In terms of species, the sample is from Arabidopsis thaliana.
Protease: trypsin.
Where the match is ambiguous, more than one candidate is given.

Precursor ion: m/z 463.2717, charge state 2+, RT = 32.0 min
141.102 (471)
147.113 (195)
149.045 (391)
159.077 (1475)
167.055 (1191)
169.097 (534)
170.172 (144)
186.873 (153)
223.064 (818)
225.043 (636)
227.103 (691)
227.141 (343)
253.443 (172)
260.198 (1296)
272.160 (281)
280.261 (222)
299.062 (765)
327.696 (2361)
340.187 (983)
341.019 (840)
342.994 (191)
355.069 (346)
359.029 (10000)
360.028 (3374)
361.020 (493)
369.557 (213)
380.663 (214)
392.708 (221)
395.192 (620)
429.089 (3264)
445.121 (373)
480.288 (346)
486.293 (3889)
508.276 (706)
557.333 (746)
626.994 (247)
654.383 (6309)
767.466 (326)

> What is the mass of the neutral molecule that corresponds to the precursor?
924.529 Da; that is (m/z − 1.00728) times 2.

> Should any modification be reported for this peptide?
No, there is none to report.

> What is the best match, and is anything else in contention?
SALPAPELK
Est. probability: 99%

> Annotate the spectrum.
147.113 [y1 +K] | 260.198 [y2 +L] | 486.293 [y4 +PE] | 557.333 [y5 +A] | 654.383 [y6 +P] | 327.696 [y6 2+] | 767.466 [y7 +L] | 159.077 [b2 +SA] | 272.160 [b3 +L] | 340.187 [internal PEL] | 395.192 [internal PAPE] | 508.276 [internal PAPEL]

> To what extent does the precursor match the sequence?
The expected m/z is 463.2713, making the error +0.9 ppm.